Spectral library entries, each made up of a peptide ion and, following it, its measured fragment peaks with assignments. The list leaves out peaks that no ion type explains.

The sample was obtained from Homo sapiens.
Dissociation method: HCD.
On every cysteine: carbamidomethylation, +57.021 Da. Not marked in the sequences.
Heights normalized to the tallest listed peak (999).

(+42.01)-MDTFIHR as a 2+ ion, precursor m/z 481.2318
110.072	141	immonium H
120.081	128	immonium F
146.064	642	a1
158.093	28	y1-NH3
174.058	535	b1
175.119	478	y1
189.087	213	internal DT-CO
199.072	67	internal DT-H2O
217.082	61	internal DT
221.129	93	internal TF-CO
249.123	42	internal TF
251.150	32	internal IH
271.075	21	b2-H2O
286.669	68	y4^2
289.086	211	b2
294.167	43	y2-H2O
295.151	119	y2-NH3
312.178	459	y2
328.187	26	y5-H2O^2
337.193	90	y5^2
346.140	58	internal DTF-H2O
362.138	30	a3
364.151	33	internal DTF
372.123	196	b3-H2O
385.701	69	y6-H2O^2
390.133	127	b3
394.707	115	y6^2
408.237	39	y3-NH3
425.262	631	y3
472.227	35	precursor-H2O^2
472.726	41	precursor-H2O^2 13C
519.190	92	b4-H2O
537.203	27	b4
555.306	36	y4-NH3
572.331	682	y4
655.368	36	y5-H2O
656.357	29	y5-NH3
673.379	511	y5
770.395	187	y6-H2O
788.405	999	y6
Estimated confidence: 99%